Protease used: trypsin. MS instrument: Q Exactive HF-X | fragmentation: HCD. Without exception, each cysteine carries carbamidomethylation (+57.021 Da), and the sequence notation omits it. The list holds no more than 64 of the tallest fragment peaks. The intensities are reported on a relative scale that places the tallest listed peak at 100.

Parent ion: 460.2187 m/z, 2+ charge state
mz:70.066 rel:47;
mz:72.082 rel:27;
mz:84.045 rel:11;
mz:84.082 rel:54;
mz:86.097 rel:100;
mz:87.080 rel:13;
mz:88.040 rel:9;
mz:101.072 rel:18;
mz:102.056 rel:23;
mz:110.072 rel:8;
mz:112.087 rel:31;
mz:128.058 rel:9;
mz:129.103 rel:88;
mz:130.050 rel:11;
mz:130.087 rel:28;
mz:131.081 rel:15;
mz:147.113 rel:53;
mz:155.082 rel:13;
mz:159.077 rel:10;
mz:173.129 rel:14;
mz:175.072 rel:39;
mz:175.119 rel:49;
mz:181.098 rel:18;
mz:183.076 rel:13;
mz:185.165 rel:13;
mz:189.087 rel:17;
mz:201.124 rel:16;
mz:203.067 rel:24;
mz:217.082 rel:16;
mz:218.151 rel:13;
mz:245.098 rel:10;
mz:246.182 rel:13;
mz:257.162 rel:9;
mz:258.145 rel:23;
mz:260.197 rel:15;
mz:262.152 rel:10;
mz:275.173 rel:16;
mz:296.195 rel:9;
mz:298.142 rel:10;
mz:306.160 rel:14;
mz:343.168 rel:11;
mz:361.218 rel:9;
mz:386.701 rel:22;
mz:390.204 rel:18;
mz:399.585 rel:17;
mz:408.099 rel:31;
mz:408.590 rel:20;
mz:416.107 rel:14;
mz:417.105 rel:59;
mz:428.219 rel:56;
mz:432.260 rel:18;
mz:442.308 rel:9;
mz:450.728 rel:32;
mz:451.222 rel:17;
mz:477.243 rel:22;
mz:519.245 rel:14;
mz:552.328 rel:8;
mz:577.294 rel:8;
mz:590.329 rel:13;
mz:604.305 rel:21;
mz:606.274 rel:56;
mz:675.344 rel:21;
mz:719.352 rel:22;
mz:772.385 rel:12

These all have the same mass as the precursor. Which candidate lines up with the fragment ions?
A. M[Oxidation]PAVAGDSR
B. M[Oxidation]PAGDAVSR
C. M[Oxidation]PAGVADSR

B; M[Oxidation]PAGDAVSR. Matched b and y ions per candidate: 7 for A, 9 for B and 7 for C.

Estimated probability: 99%
Explained peaks:
70.066 Imm-P
72.082 Imm-V
88.040 Imm-D
112.087 Imm-R-NH3
175.119 y1+
181.098 b2-CH4SO+
245.098 b2+
262.152 y2+
361.218 y3+
386.701 y8++
428.219 p-CH4SO++
432.260 y4+
451.222 p-H2O++
604.305 y6+
675.344 y7+
772.385 y8+